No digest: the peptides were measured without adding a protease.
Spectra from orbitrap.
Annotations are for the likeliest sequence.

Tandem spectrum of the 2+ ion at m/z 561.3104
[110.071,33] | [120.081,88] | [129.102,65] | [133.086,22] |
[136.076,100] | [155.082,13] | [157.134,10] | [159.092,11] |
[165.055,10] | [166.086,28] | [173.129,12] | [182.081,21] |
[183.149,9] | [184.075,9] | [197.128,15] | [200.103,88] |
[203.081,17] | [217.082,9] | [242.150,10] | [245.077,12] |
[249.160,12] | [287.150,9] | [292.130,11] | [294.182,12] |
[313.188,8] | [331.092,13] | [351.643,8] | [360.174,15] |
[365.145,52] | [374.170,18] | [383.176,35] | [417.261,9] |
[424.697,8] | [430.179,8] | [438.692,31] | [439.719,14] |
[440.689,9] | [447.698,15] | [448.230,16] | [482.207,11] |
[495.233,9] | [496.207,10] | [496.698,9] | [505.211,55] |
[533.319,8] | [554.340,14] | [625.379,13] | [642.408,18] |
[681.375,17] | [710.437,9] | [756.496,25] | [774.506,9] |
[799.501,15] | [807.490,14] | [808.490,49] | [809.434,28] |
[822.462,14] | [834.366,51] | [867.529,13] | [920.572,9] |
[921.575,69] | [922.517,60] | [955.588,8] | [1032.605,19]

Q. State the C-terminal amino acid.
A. Y = tyrosine.

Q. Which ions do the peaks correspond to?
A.
y(1)	182.08
y(5)	681.38
y(6)	809.43
y(7)	922.52
b(2)	200.10
b(3)	313.19
b(6)	710.44
immonium Y	136.08

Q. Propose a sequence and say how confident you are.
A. AQIQIRVMY, 0.99

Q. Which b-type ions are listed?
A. b2, b3 and b6.